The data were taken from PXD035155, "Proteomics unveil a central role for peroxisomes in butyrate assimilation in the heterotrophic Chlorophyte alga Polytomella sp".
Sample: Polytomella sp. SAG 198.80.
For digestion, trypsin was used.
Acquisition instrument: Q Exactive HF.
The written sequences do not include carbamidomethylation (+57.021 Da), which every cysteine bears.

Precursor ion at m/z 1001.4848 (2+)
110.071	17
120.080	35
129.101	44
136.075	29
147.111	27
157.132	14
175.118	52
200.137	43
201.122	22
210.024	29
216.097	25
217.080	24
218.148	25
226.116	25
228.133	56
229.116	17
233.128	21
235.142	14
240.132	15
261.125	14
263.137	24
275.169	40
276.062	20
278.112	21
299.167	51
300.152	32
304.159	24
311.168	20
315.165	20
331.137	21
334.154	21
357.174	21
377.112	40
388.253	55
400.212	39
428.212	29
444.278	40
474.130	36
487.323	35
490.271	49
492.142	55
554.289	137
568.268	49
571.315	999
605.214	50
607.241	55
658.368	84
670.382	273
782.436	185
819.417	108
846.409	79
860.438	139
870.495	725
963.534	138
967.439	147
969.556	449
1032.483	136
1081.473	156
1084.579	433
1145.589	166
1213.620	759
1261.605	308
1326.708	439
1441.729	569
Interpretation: ALDTCDLEDVSIVPGIER
Match confidence: 99%
PTMs: only the fixed ones; Share of listed intensity explained: 64%; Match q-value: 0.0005; From protein: DOMON domain-containing protein (PPAR00522_LOCUS19936, A0A6U0YLC1); Location: 138-155; Measured neutral mass: 2000.955 Da
Peaks accounted for: 571.32: y5+, 1213.62: y11+, 870.50: y8+, 1441.73: y13+, 969.56: y9+, 1326.71: y12+, 1084.58: y10+, 670.38: y6+, 554.29: y5-NH3+, 175.12: y1+, 400.21: y3-NH3+, 300.15: b3+, 217.08: internal-DT, 304.16: y2+, 201.12: internal-SI, 276.06: internal-CD, 229.12: internal-LD, 157.13: a2+